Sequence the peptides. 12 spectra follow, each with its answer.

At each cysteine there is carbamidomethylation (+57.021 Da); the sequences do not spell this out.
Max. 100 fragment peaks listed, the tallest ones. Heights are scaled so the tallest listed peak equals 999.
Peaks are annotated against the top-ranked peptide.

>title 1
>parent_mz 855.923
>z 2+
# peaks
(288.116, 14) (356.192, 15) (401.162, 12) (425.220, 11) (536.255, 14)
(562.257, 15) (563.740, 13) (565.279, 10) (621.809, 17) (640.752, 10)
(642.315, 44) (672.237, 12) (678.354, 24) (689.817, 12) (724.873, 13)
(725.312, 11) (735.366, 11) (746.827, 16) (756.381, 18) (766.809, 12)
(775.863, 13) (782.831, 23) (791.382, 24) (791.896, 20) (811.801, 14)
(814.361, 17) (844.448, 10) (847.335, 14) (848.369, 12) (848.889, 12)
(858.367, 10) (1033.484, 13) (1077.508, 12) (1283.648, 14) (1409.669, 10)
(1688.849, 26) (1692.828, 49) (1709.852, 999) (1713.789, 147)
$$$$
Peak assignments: 1033.484 y_10 | 1283.648 y_12 | 642.315 y_12^2 | 791.382 y_15^2 | 565.279 b_5 | 678.354 b_6 | 735.366 b_7
Match: EAVQHLGASANLSEER, 90%

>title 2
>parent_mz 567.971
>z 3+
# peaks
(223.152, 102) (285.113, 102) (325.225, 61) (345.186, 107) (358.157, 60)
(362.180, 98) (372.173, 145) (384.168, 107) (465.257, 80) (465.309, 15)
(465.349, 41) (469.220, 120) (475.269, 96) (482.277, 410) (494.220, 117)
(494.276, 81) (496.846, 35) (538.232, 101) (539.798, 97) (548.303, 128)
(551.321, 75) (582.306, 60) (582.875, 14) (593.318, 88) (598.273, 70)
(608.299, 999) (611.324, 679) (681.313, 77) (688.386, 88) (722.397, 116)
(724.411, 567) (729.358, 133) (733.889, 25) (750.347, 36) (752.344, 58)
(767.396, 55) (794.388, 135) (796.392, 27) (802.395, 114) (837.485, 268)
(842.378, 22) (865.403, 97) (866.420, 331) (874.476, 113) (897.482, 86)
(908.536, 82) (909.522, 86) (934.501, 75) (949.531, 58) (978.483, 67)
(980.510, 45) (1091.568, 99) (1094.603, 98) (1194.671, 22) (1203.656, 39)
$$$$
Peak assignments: 482.277 y_4 | 611.324 y_5 | 724.411 y_6 | 837.485 y_7 | 908.536 y_8 | 1094.603 y_9 | 608.299 b_5 | 794.388 b_6 | 865.403 b_7 | 978.483 b_8 | 1091.568 b_9 | 465.257 y_4-17 | 593.318 y_5-18 | 362.180 b_3-18 | 223.152 a_2 | 358.157 internal EEV | 372.173 internal LEE
Match: HLEEVWALLEHLGR, 90%

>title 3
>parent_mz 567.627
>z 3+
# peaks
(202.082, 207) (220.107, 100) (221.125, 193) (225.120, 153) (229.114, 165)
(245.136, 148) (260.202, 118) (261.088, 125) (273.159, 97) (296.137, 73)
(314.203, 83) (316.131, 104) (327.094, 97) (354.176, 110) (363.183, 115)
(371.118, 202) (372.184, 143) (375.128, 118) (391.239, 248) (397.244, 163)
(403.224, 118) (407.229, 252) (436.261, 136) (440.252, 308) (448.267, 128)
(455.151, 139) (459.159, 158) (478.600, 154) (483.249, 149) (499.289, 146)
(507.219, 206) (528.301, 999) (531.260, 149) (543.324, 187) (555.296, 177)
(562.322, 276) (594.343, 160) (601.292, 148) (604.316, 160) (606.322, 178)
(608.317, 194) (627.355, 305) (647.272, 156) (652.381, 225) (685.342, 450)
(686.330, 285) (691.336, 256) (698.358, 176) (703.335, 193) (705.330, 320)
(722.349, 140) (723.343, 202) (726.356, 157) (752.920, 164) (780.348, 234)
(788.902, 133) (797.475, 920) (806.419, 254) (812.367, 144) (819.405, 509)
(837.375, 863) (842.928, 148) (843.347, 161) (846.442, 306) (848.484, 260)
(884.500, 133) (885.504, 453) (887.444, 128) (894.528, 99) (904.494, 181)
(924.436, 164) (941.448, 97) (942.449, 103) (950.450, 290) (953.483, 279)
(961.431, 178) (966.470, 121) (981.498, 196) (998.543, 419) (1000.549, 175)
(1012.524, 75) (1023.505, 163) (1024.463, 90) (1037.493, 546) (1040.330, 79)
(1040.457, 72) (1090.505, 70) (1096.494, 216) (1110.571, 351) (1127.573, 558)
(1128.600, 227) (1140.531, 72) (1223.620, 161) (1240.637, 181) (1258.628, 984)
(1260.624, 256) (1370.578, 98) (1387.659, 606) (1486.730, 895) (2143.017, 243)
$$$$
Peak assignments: 260.202 y_2 | 391.239 y_3 | 528.301 y_4 | 627.355 y_5 | 797.475 y_7 | 884.500 y_8 | 998.543 y_9 | 1127.573 y_10 | 1258.628 y_11 | 1387.659 y_12 | 1486.730 y_13 | 314.203 b_3 | 703.335 b_6 | 961.431 b_9 | 1110.571 y_10-17 | 555.296 y_10-18^2 | 1240.637 y_11-18 | 685.342 y_12-18^2
Match: TIVEMENSGLVHMLK, 99%

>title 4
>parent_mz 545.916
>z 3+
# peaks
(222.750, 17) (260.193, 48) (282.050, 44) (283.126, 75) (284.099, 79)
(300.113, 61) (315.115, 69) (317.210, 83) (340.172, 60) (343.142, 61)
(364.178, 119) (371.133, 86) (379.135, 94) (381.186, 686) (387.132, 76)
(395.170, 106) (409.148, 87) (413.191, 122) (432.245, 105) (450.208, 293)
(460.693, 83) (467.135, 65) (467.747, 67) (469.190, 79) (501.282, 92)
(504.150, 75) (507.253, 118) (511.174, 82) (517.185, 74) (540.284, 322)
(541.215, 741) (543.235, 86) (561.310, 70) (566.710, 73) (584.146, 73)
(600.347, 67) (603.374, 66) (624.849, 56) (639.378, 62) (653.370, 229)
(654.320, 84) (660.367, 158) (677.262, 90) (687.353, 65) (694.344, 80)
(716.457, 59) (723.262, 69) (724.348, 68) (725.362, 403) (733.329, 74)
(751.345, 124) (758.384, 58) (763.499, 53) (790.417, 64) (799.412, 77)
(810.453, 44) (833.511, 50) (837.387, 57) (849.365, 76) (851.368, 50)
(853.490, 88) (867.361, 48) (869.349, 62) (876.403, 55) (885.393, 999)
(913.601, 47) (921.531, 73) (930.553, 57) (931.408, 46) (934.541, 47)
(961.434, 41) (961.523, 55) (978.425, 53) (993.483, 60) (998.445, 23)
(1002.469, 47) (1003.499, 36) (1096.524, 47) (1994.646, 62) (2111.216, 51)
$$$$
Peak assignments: 260.193 y_2 | 507.253 y_4 | 654.320 y_5 | 725.362 y_6 | 885.393 y_7 | 381.186 b_4 | 541.215 b_5 | 751.345 b_7 | 867.361 y_7-18 | 733.329 b_7-18
Match: HTAACPLCAFCSLK, 99%

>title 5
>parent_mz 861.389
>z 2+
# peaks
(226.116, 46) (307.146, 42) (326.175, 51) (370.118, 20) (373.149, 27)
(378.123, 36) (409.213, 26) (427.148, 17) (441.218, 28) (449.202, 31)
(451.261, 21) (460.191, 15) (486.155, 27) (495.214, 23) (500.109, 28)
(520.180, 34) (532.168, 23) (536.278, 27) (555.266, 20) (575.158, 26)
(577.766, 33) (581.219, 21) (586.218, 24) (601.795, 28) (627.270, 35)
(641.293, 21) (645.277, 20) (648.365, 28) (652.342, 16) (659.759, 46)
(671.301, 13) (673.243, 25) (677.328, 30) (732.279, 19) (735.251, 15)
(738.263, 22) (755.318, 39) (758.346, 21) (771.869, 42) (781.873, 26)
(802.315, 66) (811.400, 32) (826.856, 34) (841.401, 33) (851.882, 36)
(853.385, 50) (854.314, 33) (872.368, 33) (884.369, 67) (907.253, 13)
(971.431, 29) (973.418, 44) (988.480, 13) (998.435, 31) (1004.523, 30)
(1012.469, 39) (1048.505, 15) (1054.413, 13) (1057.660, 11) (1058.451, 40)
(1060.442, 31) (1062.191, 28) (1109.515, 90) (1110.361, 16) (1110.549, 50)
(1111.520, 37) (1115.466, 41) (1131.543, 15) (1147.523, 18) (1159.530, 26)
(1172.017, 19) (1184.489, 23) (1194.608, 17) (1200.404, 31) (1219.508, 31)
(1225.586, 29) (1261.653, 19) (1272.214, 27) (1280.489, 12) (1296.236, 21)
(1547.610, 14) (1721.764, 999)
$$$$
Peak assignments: 409.213 y_3 | 1012.469 y_8 | 1109.515 y_9 | 555.266 y_9^2 | 370.118 b_3 | 1547.610 b_13
Match: (pyro)-QEEDKPTMEEIAYR, 90%

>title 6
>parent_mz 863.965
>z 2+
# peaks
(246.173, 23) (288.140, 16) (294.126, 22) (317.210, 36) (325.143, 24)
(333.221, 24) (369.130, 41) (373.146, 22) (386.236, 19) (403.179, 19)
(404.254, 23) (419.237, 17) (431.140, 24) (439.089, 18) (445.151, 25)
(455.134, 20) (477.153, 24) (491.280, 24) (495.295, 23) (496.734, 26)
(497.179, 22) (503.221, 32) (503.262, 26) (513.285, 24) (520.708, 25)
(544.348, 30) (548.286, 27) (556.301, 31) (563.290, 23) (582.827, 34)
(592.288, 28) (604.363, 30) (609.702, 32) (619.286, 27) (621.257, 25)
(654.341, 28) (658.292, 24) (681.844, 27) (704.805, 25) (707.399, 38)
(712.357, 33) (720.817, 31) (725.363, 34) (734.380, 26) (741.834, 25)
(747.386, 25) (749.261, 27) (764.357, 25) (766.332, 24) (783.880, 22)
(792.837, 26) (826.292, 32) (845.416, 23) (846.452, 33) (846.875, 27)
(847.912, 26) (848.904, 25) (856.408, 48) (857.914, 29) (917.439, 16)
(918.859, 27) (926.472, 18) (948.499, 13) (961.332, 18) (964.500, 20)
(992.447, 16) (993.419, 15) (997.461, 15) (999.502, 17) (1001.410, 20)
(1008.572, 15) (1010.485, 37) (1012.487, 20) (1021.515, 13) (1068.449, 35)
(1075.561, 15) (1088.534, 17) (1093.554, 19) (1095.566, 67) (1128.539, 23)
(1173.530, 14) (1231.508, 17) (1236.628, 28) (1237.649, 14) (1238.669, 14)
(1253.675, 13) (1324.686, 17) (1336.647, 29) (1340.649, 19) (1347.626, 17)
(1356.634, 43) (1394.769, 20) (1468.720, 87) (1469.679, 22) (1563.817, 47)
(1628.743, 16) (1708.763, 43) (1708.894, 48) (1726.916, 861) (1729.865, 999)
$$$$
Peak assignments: 404.254 y_4 | 491.280 y_5 | 604.363 y_6 | 1008.572 y_10 | 419.237 b_3 | 556.301 b_4 | 1010.485 b_8 | 1236.628 b_10 | 734.380 b_13^2 | 386.236 y_4-18 | 496.734 b_8-18^2 | 681.844 b_12-18^2 | 725.363 b_13-18^2 | 1563.817 b_14-17 | 1726.916 precursor
Match: RYVHYFSGLLSGSIK, 90%

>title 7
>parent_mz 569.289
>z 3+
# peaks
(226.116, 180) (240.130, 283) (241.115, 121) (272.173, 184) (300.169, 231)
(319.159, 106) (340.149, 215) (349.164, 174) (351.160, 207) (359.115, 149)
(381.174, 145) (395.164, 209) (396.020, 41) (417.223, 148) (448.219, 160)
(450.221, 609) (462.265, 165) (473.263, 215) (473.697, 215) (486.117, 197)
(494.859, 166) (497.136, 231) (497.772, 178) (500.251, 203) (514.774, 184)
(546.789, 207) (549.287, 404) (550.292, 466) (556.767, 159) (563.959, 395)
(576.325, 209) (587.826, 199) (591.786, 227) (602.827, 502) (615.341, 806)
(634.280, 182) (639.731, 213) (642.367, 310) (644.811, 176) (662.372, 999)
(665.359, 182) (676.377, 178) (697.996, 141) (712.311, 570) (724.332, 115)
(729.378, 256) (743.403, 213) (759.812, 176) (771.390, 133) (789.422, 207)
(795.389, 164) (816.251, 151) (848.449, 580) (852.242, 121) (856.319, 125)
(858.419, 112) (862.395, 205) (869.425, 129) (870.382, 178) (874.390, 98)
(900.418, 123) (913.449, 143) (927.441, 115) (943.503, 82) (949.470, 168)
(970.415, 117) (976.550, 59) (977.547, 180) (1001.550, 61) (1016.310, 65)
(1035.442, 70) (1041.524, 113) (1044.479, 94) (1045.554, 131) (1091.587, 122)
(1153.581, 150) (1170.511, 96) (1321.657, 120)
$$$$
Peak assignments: 450.221 y_4 | 549.287 y_5 | 662.372 y_6 | 848.449 y_7 | 976.550 y_8 | 1091.587 y_9 | 602.827 y_10^2 | 858.419 b_7 | 1044.479 b_8 | 240.130 b_2-18 | 241.115 b_2-17 | 712.311 b_6-18 | 771.390 b_13-18^2
Match: EKEDLDKWIVTSDK, 99%

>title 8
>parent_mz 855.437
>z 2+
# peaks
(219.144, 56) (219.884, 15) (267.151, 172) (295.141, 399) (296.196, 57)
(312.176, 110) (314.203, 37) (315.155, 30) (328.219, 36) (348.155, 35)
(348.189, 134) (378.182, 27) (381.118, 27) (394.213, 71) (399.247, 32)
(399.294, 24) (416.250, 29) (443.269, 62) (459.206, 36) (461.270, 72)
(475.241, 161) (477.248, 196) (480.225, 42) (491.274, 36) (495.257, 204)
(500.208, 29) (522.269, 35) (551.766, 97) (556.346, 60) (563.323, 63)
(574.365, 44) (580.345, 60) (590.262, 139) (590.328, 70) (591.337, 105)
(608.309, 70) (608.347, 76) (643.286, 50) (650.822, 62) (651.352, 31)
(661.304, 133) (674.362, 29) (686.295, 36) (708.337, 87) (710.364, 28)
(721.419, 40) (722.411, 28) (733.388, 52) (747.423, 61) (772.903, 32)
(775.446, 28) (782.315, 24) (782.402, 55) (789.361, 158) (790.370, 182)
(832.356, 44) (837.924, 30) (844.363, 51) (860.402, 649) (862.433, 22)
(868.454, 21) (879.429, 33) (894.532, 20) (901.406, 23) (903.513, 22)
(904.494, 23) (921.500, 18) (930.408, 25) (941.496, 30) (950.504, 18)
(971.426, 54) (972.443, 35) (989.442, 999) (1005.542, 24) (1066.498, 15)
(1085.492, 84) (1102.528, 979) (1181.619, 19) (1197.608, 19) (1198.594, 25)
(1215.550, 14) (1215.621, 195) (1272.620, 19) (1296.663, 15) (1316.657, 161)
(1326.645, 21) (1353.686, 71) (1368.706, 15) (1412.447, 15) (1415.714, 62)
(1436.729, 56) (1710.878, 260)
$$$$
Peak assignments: 312.176 y_2 | 475.241 y_3 | 590.262 y_4 | 661.304 y_5 | 789.361 y_6 | 860.402 y_7 | 989.442 y_8 | 1102.528 y_9 | 551.766 y_9^2 | 1215.621 y_10 | 608.309 y_10^2 | 1316.657 y_11 | 1415.714 y_12 | 295.141 b_2 | 394.213 b_3 | 495.257 b_4 | 608.347 b_5 | 721.419 b_6 | 921.500 b_8 | 643.286 y_5-18 | 971.426 y_8-18 | 1085.492 y_9-17 | 1197.608 y_10-18 | 1198.594 y_10-17 | 772.903 y_13-18^2 | 477.248 b_4-18 | 590.328 b_5-18 | 903.513 b_8-18 | 267.151 a_2 | 580.345 a_5 | 348.189 internal FVT
Match: FFVTLLEAQADYHR, 99%

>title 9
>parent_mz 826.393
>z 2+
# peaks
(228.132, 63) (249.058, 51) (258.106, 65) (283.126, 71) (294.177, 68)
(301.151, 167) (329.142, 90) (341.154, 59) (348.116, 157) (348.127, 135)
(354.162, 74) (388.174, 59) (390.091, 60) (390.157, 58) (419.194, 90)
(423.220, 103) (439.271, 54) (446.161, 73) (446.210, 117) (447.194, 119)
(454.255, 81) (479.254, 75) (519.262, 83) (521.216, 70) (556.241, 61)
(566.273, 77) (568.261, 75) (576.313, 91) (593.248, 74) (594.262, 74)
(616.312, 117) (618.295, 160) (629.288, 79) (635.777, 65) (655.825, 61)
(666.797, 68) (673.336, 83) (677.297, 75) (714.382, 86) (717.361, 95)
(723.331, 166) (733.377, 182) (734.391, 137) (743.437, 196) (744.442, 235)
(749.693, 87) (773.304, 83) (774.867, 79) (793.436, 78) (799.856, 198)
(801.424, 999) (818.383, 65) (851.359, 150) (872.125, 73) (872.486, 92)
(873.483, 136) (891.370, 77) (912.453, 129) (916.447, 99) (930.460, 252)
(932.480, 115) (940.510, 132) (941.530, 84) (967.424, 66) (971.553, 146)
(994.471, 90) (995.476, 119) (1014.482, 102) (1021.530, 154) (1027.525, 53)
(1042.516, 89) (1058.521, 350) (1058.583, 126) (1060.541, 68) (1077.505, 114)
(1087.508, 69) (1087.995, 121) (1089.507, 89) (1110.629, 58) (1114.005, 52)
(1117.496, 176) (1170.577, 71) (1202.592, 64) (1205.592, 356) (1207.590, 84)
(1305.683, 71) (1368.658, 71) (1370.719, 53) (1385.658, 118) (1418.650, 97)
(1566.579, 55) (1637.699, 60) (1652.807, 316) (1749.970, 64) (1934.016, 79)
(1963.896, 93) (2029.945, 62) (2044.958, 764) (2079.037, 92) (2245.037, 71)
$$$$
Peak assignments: 576.313 y_5 | 801.424 y_7 | 930.460 y_8 | 1058.521 y_9 | 1205.592 y_10 | 717.361 y_12^2 | 348.127 b_3 | 447.194 b_4 | 594.262 b_5 | 851.359 b_7 | 446.210 y_4-17 | 912.453 y_8-18 | 419.194 a_4
Match: SMEVFQEPQLQGMK, 99%

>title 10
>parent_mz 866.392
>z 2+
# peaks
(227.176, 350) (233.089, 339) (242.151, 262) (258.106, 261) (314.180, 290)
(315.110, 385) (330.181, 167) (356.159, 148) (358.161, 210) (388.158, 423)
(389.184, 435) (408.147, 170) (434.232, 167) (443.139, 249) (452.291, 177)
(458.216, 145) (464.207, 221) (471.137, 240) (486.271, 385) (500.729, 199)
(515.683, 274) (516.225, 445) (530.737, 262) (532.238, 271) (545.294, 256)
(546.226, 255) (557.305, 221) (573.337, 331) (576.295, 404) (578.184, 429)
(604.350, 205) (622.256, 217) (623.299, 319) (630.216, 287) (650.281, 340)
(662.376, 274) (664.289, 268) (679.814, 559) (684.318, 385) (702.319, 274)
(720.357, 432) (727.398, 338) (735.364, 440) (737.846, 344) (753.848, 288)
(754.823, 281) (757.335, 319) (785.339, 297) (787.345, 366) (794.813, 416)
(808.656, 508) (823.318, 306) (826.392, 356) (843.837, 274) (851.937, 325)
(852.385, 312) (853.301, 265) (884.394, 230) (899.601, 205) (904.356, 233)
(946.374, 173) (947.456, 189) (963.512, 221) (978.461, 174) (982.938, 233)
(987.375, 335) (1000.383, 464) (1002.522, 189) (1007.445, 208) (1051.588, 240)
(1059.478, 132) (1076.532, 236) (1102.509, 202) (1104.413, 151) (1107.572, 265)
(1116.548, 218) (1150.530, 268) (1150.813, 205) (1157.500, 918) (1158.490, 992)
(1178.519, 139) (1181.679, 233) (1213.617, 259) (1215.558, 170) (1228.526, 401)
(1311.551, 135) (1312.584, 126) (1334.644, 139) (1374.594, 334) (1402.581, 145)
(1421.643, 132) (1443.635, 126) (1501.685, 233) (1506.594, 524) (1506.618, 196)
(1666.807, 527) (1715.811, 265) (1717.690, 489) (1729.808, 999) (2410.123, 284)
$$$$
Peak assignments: 434.232 y_4 | 757.335 y_6 | 1374.594 y_12 | 227.176 b_2 | 576.295 b_5
Match: LLMM(ox)AGIDNCYTSAR, 90%

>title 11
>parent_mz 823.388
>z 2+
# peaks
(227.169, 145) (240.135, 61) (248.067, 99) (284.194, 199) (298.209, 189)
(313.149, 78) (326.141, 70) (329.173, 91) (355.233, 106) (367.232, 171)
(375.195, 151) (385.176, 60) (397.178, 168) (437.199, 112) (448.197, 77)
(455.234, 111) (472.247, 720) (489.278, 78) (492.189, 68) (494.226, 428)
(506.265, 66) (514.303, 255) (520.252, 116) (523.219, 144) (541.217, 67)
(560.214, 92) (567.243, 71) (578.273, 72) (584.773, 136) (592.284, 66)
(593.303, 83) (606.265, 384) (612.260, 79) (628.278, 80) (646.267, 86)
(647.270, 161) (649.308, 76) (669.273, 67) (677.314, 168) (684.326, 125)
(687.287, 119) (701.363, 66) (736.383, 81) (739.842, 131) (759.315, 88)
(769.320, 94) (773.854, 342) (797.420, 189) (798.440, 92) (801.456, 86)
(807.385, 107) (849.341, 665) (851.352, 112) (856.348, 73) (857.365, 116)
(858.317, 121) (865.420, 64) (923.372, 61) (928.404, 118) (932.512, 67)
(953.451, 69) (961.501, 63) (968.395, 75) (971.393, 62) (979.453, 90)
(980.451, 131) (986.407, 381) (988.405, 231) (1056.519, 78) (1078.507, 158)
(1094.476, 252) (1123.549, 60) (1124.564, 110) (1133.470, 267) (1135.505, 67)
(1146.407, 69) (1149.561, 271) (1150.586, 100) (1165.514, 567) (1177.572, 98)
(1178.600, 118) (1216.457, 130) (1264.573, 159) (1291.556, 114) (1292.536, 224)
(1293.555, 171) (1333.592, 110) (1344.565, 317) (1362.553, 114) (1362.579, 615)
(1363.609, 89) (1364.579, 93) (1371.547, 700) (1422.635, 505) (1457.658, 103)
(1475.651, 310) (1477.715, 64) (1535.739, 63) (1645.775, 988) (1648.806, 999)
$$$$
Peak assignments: 523.219 y_4 | 849.341 y_6 | 986.407 y_7 | 1133.470 y_8 | 567.243 y_8^2 | 1291.556 y_10 | 646.267 y_10^2 | 1362.579 y_11 | 1475.651 y_12 | 773.854 y_13^2 | 284.194 b_3 | 355.233 b_4 | 797.420 b_8 | 1123.549 b_10 | 968.395 y_7-18 | 1344.565 y_11-18 | 1457.658 y_12-18 | 1645.775 precursor | 448.197 internal FHY
Match: VALAGTFHYYSCEK, 99%

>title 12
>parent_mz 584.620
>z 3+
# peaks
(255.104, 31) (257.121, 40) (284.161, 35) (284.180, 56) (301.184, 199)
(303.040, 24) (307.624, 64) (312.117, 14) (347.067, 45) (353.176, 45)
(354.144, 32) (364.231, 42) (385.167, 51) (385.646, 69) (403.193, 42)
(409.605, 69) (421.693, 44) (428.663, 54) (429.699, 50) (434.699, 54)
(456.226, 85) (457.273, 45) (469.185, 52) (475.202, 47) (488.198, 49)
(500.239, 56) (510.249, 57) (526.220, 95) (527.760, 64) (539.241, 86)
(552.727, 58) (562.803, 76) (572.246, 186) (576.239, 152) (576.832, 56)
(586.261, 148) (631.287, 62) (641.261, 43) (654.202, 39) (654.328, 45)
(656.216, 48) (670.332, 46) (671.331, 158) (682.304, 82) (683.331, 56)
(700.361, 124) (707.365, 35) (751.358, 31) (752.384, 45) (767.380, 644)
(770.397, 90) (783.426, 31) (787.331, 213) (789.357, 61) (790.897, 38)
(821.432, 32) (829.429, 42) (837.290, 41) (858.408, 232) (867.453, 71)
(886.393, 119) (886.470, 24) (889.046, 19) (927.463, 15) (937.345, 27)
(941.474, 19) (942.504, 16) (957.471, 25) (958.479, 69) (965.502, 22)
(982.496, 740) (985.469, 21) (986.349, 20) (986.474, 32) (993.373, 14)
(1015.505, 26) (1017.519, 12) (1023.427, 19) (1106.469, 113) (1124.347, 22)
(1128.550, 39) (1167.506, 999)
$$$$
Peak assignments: 456.226 y_4 | 670.332 y_6 | 767.380 y_7 | 965.502 y_9 | 572.246 b_5 | 787.331 b_7 | 886.393 b_8 | 985.469 b_9 | 789.357 b_15^2 | 255.104 b_2-17 | 641.261 b_6-18 | 385.167 b_7-18^2 | 434.699 b_8-18^2 | 858.408 a_8 | 957.471 a_9
Match: DRDGQSQVVPVDGSHR, 90%

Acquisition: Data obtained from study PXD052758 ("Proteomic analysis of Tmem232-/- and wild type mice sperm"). The sample was obtained from Mus musculus. Cleavage enzyme: trypsin. Acquisition instrument: timsTOF Pro. Note that fragments of known charge are reported as if singly charged.